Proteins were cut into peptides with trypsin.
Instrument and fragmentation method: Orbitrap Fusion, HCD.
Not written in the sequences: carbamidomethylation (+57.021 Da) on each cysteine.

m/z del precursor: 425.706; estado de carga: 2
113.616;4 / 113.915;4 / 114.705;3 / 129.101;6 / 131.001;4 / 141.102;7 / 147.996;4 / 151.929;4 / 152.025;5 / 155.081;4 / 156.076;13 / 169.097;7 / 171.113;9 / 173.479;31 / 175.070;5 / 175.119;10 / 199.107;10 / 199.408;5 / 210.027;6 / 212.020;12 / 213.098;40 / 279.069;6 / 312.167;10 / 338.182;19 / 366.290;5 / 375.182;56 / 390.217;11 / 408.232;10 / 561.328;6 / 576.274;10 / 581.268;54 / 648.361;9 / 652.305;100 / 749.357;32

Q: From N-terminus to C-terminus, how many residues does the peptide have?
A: Number of residues: 7.

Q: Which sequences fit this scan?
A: TPANEYR
P(correct): 98%
Next best: none

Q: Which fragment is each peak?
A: {"141.102": "PA-CO internal", "169.097": "PA internal", "171.113": "a2+", "175.119": "y1+", "199.107": "b2+", "338.182": "y2+", "375.182": "y6++", "581.268": "y4+", "652.305": "y5+", "749.357": "y6+"}

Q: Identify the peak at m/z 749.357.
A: m/z 749.357: y6+, the last 6 residues (PANEYR), charge 1+.

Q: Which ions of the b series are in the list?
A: b2.

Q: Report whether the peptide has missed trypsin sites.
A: None were missed.

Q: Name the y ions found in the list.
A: y1, y2, y4, y5 and y6.